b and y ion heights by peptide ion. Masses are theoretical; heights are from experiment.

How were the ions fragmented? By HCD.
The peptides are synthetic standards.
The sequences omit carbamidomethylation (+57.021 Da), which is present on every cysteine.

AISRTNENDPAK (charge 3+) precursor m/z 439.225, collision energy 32
147.113 (280) y1
185.128 (110) b2
218.150 (140) y2
315.203 (879) y3
430.230 (40) y4
522.757 (20) y9 2+
544.273 (80) y5
566.273 (999) y10 2+
622.815 (150) y11 2+
643.352 (30) b6
673.315 (10) y6
772.395 (10) b7
787.358 (10) y7
888.406 (30) y8

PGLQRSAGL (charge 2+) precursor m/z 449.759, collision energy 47
132.102 (270) y1
155.081 (839) b2
189.123 (230) y2
260.160 (20) y3
268.166 (80) b3
276.666 (60) b5 2+
347.193 (30) y4
396.224 (50) b4
503.294 (200) y5
552.325 (50) b5
631.352 (430) y6
639.357 (30) b6
710.394 (20) b7
744.436 (170) y7
767.416 (40) b8
801.458 (999) y8

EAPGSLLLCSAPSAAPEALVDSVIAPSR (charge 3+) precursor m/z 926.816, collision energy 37
175.119 (240) y1
201.087 (80) b2
262.151 (40) y2
298.140 (999) b3
359.204 (699) y3
430.241 (779) y4
543.325 (739) y5
555.277 (90) b6
642.393 (190) y6
668.361 (210) b7
677.372 (60) y13 2+
729.425 (769) y7
781.445 (180) b8
844.452 (859) y8
941.476 (100) b9
943.521 (679) y9
1028.508 (40) b10
1056.605 (350) y10
1099.545 (180) b11
1127.642 (270) y11
1256.684 (110) y12
1353.737 (689) y13
1424.774 (50) y14
1425.704 (150) b15
1679.896 (40) y17

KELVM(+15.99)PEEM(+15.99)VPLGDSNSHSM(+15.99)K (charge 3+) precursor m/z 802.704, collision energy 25
147.113 (70) y1
470.297 (110) b4
486.739 (130) b8 2+
489.701 (70) y9 2+
560.257 (400) b9 2+
594.769 (999) y11 2+
609.791 (120) b10 2+
617.333 (270) b5
644.304 (60) y12 2+
806.346 (70) y7
895.390 (200) y16 2+
921.373 (60) y8
968.908 (70) y17 2+
972.471 (90) b8
978.395 (330) y9
1056.982 (50) b19 2+
1091.479 (80) y10
1119.506 (310) b9
1139.505 (70) y20 2+
1188.531 (899) y11
1218.574 (470) b10
1287.600 (40) y12
1428.711 (50) b12

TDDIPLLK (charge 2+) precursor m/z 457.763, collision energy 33
147.113 (220) y1
217.082 (250) b2
260.197 (320) y2
332.109 (350) b3
373.281 (70) y3
445.193 (20) b4
470.334 (999) y4
542.246 (20) b5
583.418 (200) y5
655.330 (10) b6
698.445 (340) y6
813.472 (270) y7

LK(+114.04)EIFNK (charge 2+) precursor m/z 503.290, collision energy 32
147.113 (340) y1
261.156 (470) y2
356.229 (180) b2
373.216 (50) b5 2+
408.224 (480) y3
446.748 (230) y6 2+
485.272 (380) b3
521.308 (250) y4
598.356 (170) b4
650.351 (999) y5
745.424 (170) b5
859.467 (40) b6
892.489 (440) y6

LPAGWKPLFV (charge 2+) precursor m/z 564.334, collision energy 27
118.086 (50) y1
211.144 (140) b2
265.155 (130) y2
282.181 (50) b3
339.203 (20) b4
375.719 (10) b7 2+
432.261 (10) b8 2+
475.292 (80) y4
505.795 (140) b9 2+
507.792 (999) y9 2+
525.282 (60) b5
603.386 (50) y5
653.377 (50) b6
750.430 (30) b7
789.466 (30) y6
846.487 (140) y7
863.514 (110) b8
917.524 (250) y8
1010.582 (60) b9
1014.577 (70) y9

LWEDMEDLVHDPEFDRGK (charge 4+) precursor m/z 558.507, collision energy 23
159.092 (53) y4 3+
180.621 (21) y3 2+
300.171 (542) b2
311.669 (64) y5 2+
367.509 (11) y9 3+
400.532 (21) y10 3+
424.717 (489) y7 2+
429.213 (42) b3
438.226 (42) y11 3+
476.569 (53) y12 3+
482.230 (21) y8 2+
519.583 (11) y13 3+
544.240 (42) b4
550.760 (181) y9 2+
563.263 (96) y14 3+
600.294 (138) y10 2+
601.605 (234) y15 3+
622.331 (42) y5
644.620 (999) y16 3+
656.836 (64) y11 2+
675.281 (21) b5
692.298 (85) b11 2+
695.639 (11) b17 3+
706.646 (436) y17 3+
714.349 (213) y12 2+
778.871 (159) y13 2+
844.391 (106) y14 2+
848.426 (64) y7
901.904 (96) y15 2+
919.350 (32) b7

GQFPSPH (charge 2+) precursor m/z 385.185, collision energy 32
156.077 (799) y1
186.087 (729) b2
219.111 (120) y4 2+
253.130 (999) y2
333.156 (30) b3
340.162 (140) y3
437.214 (320) y4
584.283 (160) y5

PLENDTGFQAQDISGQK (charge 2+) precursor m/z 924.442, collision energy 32
147.113 (224) y1
211.144 (844) b2
275.171 (86) y2
332.193 (413) y3
340.187 (568) b3
419.225 (999) y4
454.230 (241) b4
532.309 (568) y5
569.257 (534) b5
647.336 (603) y6
670.304 (86) b6
727.326 (86) b7
775.394 (379) y7
846.432 (861) y8
874.394 (103) b8
875.916 (34) y16 2+
974.490 (431) y9
1002.453 (138) b9
1073.490 (103) b10
1121.559 (293) y10
1178.580 (723) y11
1279.628 (551) y12
1316.575 (155) b12
1394.655 (241) y13
1508.698 (362) y14
1637.740 (293) y15
1750.824 (86) y16